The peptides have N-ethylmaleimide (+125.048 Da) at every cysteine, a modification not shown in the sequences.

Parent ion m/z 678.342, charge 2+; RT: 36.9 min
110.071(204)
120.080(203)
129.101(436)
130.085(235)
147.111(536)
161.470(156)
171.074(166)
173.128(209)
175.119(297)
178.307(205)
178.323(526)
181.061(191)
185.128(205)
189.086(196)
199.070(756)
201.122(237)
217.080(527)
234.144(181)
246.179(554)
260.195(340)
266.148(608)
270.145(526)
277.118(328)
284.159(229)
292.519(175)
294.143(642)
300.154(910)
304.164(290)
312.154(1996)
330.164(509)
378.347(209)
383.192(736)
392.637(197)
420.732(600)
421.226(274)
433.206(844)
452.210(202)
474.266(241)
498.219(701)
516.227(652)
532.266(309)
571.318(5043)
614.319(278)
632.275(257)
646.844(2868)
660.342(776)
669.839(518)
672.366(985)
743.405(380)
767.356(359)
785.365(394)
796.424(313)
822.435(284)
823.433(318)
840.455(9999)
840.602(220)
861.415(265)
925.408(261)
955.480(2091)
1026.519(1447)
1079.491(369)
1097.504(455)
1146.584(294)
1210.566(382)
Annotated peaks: y1 +R at 175.12, y4 +PTT at 474.27, y5 +P at 571.32, y6 +T at 672.37, y7 +A at 743.41, y8 +P at 840.46, y8(2+) at 420.73, y9 +D at 955.48, y10 +A at 1026.52, b2 +ES at 217.08, b3 +L at 330.16, b5 +AD at 516.23, b8 +PAT at 785.37, y8-NH3 at 823.43, b2-H2O at 199.07, b3-H2O at 312.15, b4-H2O at 383.19, b5-H2O at 498.22, b8-H2O at 767.36, a2 at 189.09, int(SL-CO) at 173.13, int(LA) at 185.13, int(SL) at 201.12, int(PAT) at 270.15, int(LAD) at 300.15
Potential peptides: {"ESLADPATPPTTR": "secure, 99%"}
Modifications: none
Calculated mass: 1354.6729 Da
Explained intensity: 66%
Bonds covered: 9 of 12
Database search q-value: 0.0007
From protein: Signal recognition particle subunit SRP68 (FGENESH: predicted gene_6.246, A0A0K3CEU5)

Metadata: The study's record names Yarrowia lipolytica and Rhodotorula toruloides. Experimental condition: strain: IFO0880; material: cells; method: label-free data-dependent acquisition, Orbitrap Fusion Lumos. Enzyme used for proteolysis: trypsin. Which fragmentation method? HCD.